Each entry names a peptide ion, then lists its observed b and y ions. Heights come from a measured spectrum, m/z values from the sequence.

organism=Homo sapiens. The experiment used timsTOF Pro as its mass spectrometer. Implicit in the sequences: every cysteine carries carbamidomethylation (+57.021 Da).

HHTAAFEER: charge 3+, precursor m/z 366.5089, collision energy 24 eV
(651.310 1000) [y5]
(433.204 967) [y3]
(304.162 959) [y2]
(580.273 926) [y4]
(275.125 820) [b2]
(361.677 803) [y6(2+)]
(376.173 606) [b3]
(447.210 467) [b4]
(290.640 443) [y4(2+)]
(794.358 443) [b7]
(665.315 377) [b6]
(518.247 361) [b5]
(412.201 336) [y7(2+)]

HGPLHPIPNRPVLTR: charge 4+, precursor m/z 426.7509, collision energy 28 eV
(476.788 1000) [y8(2+)]
(428.262 547) [y7(2+)]
(581.856 525) [y10(2+)]
(371.240 438) [y6(2+)]
(585.372 409) [y5]
(488.319 401) [y4]
(542.283 365) [b5]
(389.251 350) [y3]
(650.386 285) [y11(2+)]
(533.330 255) [y9(2+)]
(752.420 204) [b7]
(292.140 197) [b3]
(195.088 175) [b2]
(405.224 161) [b4]
(276.167 153) [y2]

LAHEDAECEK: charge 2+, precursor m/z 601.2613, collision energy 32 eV
(751.293 1000) [y6]
(322.187 856) [b3]
(766.337 678) [b7]
(566.257 636) [b5]
(637.294 424) [b6]
(926.367 373) [b8]
(1017.394 356) [y8]
(565.229 263) [y4]
(880.335 203) [y7]
(436.186 178) [y3]
(636.266 178) [y5]

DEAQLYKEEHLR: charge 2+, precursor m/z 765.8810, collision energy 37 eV
(974.505 1000) [y7]
(554.305 945) [y4]
(245.077 794) [b2]
(316.114 712) [b3]
(1243.559 658) [b10]
(1087.589 589) [y8]
(557.257 562) [b5]
(425.262 438) [y3]
(444.173 343) [b4]
(683.347 343) [y5]
(811.442 151) [y6]

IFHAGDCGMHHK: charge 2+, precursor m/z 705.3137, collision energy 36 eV
(884.350 1000) [y7]
(398.219 976) [b3]
(526.277 905) [b5]
(1012.409 881) [y9]
(941.372 643) [y8]
(609.293 619) [y5]
(1126.456 571) [b10]
(469.256 524) [b4]

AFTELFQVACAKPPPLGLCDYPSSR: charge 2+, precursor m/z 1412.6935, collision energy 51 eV
(609.299 1000) [y5]
(320.160 846) [b3]
(936.483 769) [b8]
(1167.550 558) [b10]
(1007.520 481) [b9]
(837.414 442) [b7]
(446.236 212) [y4]
(1458.705 192) [y13]

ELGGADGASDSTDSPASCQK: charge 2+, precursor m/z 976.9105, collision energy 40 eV
(671.299 1000) [b8]
(600.262 676) [b7]
(690.324 657) [y6]
(522.234 539) [y4]
(777.356 500) [y7]
(873.358 490) [b10]
(543.241 480) [b6]
(960.391 461) [b11]
(1525.607 461) [y15]
(758.332 441) [b9]
(428.214 431) [b5]
(1360.550 422) [b15]
(593.271 392) [y5]
(1080.463 343) [y10]
(1353.559 255) [y13]
(1431.587 255) [b16]
(275.171 245) [y2]
(357.177 216) [b4]
(435.202 206) [y3]
(993.431 206) [y9]
(1176.465 147) [b13]
(1263.497 118) [b14]
(1195.490 108) [y11]
(892.383 98) [y8]
(1061.438 98) [b12]
(1282.522 98) [y12]
(1410.580 98) [y14]

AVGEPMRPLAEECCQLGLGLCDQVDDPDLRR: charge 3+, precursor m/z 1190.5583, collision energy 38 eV
(328.696 1000) [y5(2+)]
(557.286 567) [y9(2+)]
(444.304 557) [y3]
(1228.592 546) [y10]
(656.384 402) [y5]
(864.879 289) [b15(2+)]
(741.371 247) [b7]
(1457.646 103) [b26(2+)]

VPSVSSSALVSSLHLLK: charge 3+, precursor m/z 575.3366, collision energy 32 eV
(797.488 1000) [y7]
(896.556 697) [y8]
(399.248 656) [y7(2+)]
(284.160 633) [b3]
(710.456 615) [y6]
(510.340 516) [y4]
(255.674 507) [y4(2+)]
(715.362 430) [b8]
(505.324 344) [y9(2+)]
(623.424 344) [y5]
(671.390 339) [y13(2+)]
(355.732 321) [y6(2+)]
(448.782 312) [y8(2+)]
(373.281 258) [y3]
(584.358 258) [y11(2+)]
(557.293 244) [b6]
(644.325 235) [b7]
(1080.678 204) [y10]
(383.229 186) [b4]
(470.261 186) [b5]
(828.446 158) [b9]
(260.197 118) [y2]
(676.364 109) [b14(2+)]
(764.441 109) [y15(2+)]
(1009.640 104) [y9]
(1167.710 104) [y11]
(1341.774 45) [y13]

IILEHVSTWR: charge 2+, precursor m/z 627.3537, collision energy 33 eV
(227.175 1000) [b2]
(648.346 602) [y5]
(1027.532 592) [y8]
(549.278 571) [y4]
(462.246 551) [y3]
(914.448 490) [y7]
(792.461 449) [b7]
(340.259 398) [b3]
(1140.616 235) [y9]
(785.405 143) [y6]
(705.429 112) [b6]

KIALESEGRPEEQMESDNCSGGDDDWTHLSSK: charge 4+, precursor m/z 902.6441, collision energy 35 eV
(907.933 1000) [b16(2+)]
(940.871 941) [y17(2+)]
(1102.483 929) [b19(2+)]
(1145.999 847) [b20(2+)]
(492.777 824) [b9(2+)]
(734.376 824) [b13(2+)]
(672.367 800) [y6]
(321.177 753) [y3]
(487.241 741) [y8(2+)]
(1174.510 741) [b21(2+)]
(702.805 729) [y13(2+)]
(630.778 706) [y11(2+)]
(555.350 694) [b5]
(605.825 694) [b11(2+)]
(1070.913 635) [y19(2+)]
(242.186 624) [b2]
(659.289 612) [y12(2+)]
(429.727 588) [y7(2+)]
(434.261 577) [y4]
(839.842 541) [y15(2+)]
(313.223 529) [b3]
(799.896 529) [b14(2+)]
(1404.603 518) [y13]
(973.474 471) [y8]
(1260.549 471) [y11]
(828.446 435) [b8]
(864.417 435) [b15(2+)]
(782.820 388) [y14(2+)]
(771.425 376) [b7]
(1312.511 365) [y23(2+)]
(965.447 294) [b17(2+)]
(426.307 282) [b4]
(571.320 282) [y5]
(1022.468 271) [b18(2+)]
(602.267 259) [y10(2+)]
(544.754 247) [y9(2+)]
(858.447 247) [y7]
(1317.571 247) [y12]
(1375.561 141) [b25(2+)]
(642.382 118) [b6]
(670.346 118) [b12(2+)]
(1088.501 118) [y9]
(1199.463 118) [y21(2+)]
(1203.528 118) [y10]

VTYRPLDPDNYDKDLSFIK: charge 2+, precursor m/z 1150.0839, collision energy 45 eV
(520.288 1000) [b4]
(1454.716 839) [y12]
(494.297 679) [y4]
(722.408 607) [y6]
(1171.574 571) [b10]
(845.452 518) [b7]
(607.381 500) [y5]
(730.425 447) [b6]
(407.265 375) [y3]

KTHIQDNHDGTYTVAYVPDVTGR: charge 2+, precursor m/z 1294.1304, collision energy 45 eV
(333.188 1000) [y3]
(644.336 734) [y6]
(432.257 719) [y4]
(974.480 453) [b8]
(977.505 453) [y9]
(1146.529 406) [b10]
(743.405 172) [y7]
(1076.573 172) [y10]
(1089.507 156) [b9]

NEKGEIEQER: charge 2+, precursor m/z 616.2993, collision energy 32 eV
(674.347 1000) [y5]
(988.506 914) [y8]
(304.162 900) [y2]
(429.209 557) [b4]
(860.411 500) [y7]
(244.093 457) [b2]
(561.263 386) [y4]
(558.252 286) [b5]
(432.220 157) [y3]
(803.389 157) [y6]